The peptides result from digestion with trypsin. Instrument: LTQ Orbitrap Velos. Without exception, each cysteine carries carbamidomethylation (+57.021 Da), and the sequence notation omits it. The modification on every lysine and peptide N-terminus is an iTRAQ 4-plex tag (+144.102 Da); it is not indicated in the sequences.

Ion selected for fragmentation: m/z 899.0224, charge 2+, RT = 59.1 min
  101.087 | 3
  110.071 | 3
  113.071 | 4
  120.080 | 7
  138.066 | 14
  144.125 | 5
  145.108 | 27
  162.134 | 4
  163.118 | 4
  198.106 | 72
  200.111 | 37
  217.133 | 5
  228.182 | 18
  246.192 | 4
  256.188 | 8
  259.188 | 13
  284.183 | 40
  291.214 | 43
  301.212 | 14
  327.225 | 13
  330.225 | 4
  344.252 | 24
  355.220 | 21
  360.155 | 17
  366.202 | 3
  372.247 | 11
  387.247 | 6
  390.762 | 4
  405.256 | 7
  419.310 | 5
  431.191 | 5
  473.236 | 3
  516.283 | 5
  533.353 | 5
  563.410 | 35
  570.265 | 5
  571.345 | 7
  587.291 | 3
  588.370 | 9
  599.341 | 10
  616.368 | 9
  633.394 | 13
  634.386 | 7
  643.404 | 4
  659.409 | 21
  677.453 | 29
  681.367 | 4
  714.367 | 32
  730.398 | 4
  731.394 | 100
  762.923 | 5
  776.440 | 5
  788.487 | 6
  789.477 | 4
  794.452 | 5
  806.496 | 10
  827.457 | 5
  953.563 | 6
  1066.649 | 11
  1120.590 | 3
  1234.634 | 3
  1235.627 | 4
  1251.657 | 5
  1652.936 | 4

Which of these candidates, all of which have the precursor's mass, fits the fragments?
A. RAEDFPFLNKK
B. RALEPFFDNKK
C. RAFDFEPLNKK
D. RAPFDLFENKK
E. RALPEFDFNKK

The answer is RAPFDLFENKK, option D. Count of matched b and y ions: 7 for A, 7 for B, 7 for C, 13 for D and 7 for E.

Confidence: secure
Peak assignments:
120.08	Imm-F
145.11	cleaved tag
291.21	y1
301.21	b1
344.25	a2
355.22	b2-NH3
360.16	PFD internal
366.20	b5 2+
372.25	b2
387.25	NK internal
431.19	APFD internal
473.24	PFDL internal
563.41	y2
588.37	a4
599.34	b4-NH3
616.37	b4
677.45	y3
714.37	b5-NH3
731.39	b5
788.49	y4-H2O
789.48	y4-NH3
806.50	y4
827.46	b6-NH3
953.56	y5
1066.65	y6
1120.59	b8
1234.63	b9
1235.63	b9 isotope